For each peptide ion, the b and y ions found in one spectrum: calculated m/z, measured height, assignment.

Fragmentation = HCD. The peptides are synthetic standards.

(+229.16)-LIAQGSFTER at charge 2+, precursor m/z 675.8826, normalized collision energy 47
175.12	92	y1
304.16	11	y2
343.25	100	b1
405.21	7	y3
456.34	50	b2
527.38	35	b3
552.28	4	y4
639.31	3	y5
655.43	15	b4
696.33	7	y6
712.46	16	b5
799.49	10	b6
824.39	2	y7
895.43	9	y8
1008.51	6	y9

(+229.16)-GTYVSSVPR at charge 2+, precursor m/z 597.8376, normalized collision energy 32
175.12	89	y1
272.17	28	y2
388.24	12	b2
545.30	21	y5
551.30	37	b3
644.37	12	y6
650.37	30	b4
737.40	29	b5
807.44	21	y7
824.44	100	b6
908.48	12	y8
923.50	68	b7

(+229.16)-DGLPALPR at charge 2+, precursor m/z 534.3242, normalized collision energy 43
175.12	28	y1
272.17	34	y2
277.18	1	y5 2+
345.20	23	b1
385.26	6	y3
402.22	36	b2
456.29	3	y4
515.30	100	b3
553.35	25	y5
612.36	19	b4
666.43	2	y6
683.39	64	b5
723.45	50	y7
796.48	9	b6